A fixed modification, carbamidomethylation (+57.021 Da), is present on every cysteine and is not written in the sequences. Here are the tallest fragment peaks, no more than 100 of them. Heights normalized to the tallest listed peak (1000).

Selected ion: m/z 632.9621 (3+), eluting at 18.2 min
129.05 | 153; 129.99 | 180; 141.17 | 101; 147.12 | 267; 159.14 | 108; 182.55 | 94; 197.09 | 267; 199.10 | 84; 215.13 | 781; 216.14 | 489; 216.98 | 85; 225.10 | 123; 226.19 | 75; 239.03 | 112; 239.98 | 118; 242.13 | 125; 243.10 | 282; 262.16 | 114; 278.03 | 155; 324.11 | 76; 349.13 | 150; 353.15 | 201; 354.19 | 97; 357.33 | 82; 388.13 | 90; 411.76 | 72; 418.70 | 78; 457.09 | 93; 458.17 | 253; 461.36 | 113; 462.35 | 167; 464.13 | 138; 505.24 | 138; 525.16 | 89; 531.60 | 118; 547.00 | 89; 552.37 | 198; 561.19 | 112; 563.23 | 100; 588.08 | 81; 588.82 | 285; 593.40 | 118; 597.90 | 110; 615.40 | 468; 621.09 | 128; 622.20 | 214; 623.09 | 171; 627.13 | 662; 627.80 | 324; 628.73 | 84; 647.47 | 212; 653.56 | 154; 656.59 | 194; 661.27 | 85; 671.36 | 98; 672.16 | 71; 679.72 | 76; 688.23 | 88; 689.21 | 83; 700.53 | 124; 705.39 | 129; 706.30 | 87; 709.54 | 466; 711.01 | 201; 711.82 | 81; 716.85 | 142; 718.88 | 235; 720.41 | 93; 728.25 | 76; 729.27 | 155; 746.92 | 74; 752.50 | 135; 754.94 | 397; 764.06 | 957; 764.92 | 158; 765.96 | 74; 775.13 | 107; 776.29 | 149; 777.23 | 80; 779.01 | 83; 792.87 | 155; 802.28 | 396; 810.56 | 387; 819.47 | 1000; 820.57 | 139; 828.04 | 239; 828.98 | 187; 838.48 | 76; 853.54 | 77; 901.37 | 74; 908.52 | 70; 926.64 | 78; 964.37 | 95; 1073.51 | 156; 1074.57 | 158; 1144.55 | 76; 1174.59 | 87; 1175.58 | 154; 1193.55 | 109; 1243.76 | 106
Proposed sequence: ELQSQHTHCAQDLAMK
Conf.: near certain
Could also be: none found
Modifications: only the fixed ones
Mass error: +1.4 ppm
Matched intensity: 38%
Backbone bonds with an ion: 12 of 15
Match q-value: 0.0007
Protein: Sperm-associated antigen 5 (SPAG5, Q96R06)
Taxon: Homo sapiens
Measured neutral mass: 1895.864 Da
Stretches of unproven order: E1-L2, H8-C9, Q11-D12
Labelled peaks: 129.05 y1-H2O | 147.12 y1 | 215.13 a2 | 225.10 b2-H2O | 243.10 b2 | 278.03 y2 | 349.13 y3 | 458.17 b4 | 462.35 y4 | 552.37 b9-H2O(2+) or y14(3+) | 561.19 b9(2+) | 627.13 precursor-H2O(3+) | 656.59 y11(2+) | 705.39 y6 | 709.54 b12-H2O(2+) | 720.41 y12(2+) | 754.94 y13-H2O(2+) | 764.06 y13(2+) | 775.13 b13(2+) | 776.29 y7 | 777.23 y7 iso1 | 810.56 b14(2+) | 828.04 y14(2+) | 1073.51 y9 | 1174.59 y10

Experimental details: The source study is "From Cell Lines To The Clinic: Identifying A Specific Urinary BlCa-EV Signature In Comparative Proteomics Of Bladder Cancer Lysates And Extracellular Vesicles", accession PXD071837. Sampled organism(s): Homo sapiens. Protein cleavage by trypsin. Peptides were fragmented with HCD and the spectra were recorded on Orbitrap Eclipse. Fragments were measured at unit resolution, so match them within 0.5 m/z.